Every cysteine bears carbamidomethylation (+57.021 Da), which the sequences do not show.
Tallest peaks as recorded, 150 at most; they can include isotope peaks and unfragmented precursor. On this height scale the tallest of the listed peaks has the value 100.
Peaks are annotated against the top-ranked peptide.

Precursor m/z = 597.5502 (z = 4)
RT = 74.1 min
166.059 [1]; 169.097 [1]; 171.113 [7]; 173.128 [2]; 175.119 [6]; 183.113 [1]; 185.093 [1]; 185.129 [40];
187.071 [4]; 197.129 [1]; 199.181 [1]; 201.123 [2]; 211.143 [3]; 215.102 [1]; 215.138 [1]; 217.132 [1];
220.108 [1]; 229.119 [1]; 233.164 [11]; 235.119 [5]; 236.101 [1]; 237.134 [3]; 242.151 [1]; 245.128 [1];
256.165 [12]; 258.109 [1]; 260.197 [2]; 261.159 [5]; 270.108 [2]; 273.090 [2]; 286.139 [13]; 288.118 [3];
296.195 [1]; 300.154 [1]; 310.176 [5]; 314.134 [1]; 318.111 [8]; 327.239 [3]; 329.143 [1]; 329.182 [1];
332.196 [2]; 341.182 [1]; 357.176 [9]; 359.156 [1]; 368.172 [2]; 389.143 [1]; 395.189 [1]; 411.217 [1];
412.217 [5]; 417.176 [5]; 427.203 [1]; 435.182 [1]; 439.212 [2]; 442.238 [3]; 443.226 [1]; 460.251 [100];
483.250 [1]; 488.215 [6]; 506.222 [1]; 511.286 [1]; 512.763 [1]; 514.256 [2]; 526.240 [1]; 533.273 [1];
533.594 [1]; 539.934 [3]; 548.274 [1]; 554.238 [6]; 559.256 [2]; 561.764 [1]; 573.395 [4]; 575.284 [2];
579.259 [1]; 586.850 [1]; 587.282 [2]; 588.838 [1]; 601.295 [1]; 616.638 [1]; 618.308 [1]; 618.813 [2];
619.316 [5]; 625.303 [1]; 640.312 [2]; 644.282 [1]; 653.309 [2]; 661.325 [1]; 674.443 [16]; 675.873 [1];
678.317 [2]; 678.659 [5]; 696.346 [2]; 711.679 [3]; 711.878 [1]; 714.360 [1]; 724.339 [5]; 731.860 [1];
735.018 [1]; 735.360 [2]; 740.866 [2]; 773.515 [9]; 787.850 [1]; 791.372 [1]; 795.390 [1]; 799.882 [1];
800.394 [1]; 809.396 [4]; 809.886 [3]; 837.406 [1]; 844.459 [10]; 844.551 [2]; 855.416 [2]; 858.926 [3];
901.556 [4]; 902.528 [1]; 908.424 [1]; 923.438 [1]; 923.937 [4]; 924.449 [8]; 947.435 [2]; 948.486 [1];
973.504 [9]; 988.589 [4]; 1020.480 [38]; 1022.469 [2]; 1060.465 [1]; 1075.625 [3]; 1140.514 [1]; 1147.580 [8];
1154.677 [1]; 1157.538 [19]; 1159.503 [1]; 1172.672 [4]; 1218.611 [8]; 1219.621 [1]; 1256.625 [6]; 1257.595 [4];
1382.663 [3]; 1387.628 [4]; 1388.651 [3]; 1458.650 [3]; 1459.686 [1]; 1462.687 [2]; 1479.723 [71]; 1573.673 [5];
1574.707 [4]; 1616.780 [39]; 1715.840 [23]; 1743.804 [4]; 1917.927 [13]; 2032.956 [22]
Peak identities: 175.119 (y1), 460.251 (y4), 575.284 (y5), 844.459 (y7), 973.504 (y8), 618.308 (y10^2), 1382.663 (y11), 1479.723 (y12), 1616.780 (y13), 1715.840 (y14), 923.937 (y15^2), 1917.927 (y16), 2032.956 (y17), 678.317 (y17^3), 735.018 (y19^3), 185.129 (b2), 256.165 (b3), 442.238 (y4-18), 443.226 (y4-17), 714.360 (y6-17), 1462.687 (y12-17), 731.860 (y12-17^2), 799.882 (y13-18^2), 171.113 (internal AV), 185.093 (internal PS), 187.071 (internal DA), 215.102 (internal VD), 217.132 (internal PF-28), 235.119 (internal HP), 237.134 (internal VH), 242.151 (internal AAV), 245.128 (internal PF), 286.139 (internal AVD), 318.111 (internal DAM), 357.176 (internal AAVD), 368.172 (internal MVH), 417.176 (internal VDAM), 439.212 (internal AMVH)
Peptide call: LAAVDAMVHPFFDELRDPSTR (secure, 99%)
Explained intensity: 57%
Bonds covered: 15 of 20
Protein: Protein kinase domain-containing protein (SMACR_04408, A0A8S8ZN98)
Protein positions: 286-306
Protein's organism: Sordaria macrospora
Measured neutral mass: 2386.172 Da

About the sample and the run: The sample is from Sordaria macrospora. Conditions of this sample: strain: R19027 (wild type); genotype: wild type; genome: PRJNA391581; material: mycelium; time: 7 days; medium: BMM liquid medium; method: trypsin digestion, pH 8. Proteins were cut into peptides with trypsin.